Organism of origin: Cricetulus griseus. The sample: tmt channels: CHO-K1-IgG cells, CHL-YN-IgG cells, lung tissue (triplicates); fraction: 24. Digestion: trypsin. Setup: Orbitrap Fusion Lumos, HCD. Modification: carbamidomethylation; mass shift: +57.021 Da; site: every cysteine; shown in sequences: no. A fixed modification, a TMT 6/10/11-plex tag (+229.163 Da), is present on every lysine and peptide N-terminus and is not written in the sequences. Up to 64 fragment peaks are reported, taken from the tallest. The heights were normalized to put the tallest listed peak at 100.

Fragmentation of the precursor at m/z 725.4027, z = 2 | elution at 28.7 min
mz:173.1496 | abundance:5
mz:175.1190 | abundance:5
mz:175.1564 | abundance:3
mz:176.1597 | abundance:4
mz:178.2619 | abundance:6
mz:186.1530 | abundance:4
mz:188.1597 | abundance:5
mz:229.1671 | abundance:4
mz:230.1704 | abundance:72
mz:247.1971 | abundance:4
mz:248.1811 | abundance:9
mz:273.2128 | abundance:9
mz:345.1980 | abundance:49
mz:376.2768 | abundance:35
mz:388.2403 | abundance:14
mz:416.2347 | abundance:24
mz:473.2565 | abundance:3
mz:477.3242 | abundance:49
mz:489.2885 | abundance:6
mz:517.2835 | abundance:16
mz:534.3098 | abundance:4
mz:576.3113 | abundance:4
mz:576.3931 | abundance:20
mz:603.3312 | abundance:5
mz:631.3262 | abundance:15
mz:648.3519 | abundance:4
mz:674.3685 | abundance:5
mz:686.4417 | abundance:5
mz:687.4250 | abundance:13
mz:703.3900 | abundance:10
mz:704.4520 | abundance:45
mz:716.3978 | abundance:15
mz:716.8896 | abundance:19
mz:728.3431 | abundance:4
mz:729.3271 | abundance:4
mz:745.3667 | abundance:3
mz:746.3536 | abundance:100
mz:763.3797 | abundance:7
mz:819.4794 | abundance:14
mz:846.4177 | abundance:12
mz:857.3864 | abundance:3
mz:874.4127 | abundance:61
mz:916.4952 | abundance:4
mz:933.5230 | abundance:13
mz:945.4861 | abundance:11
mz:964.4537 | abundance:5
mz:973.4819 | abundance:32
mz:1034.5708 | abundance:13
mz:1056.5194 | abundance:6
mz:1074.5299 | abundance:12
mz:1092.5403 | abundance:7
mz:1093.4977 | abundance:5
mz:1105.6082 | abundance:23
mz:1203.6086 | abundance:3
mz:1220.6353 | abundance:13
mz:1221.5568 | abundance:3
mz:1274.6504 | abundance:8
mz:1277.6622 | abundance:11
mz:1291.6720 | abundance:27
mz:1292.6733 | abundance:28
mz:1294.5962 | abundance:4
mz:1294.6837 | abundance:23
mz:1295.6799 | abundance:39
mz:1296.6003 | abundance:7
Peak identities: 376.2768 (y1), 477.3242 (y2), 576.3931 (y3), 704.4520 (y4), 819.4794 (y5), 933.5230 (y6), 1034.5708 (y7), 1105.6082 (y8), 345.1980 (b1), 416.2347 (b2), 517.2835 (b3), 631.3262 (b4), 746.3536 (b5), 874.4127 (b6), 973.4819 (b7), 1074.5299 (b8), 686.4417 (y4-H2O), 687.4250 (y4-NH3), 916.4952 (y6-NH3), 728.3431 (b5-H2O), 729.3271 (b5-NH3), 857.3864 (b6-NH3), 1056.5194 (b8-H2O), 388.2403 (a2), 489.2885 (a3), 603.3312 (a4), 846.4177 (a6), 945.4861 (a7), 716.3978 (parent-H2O 2+), 716.8896 (parent-NH3 2+), 230.1704 (tag ion)
Assignment: DATNDQVTK
How sure: 99%
Modifications: only the fixed ones | Chemical formula: C55[13C]8H106N14[15N]2O22 | Error: +2.2 ppm | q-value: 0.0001 | Precursor neutral mass: 1448.791 Da | Order not fixed by the main ion series: none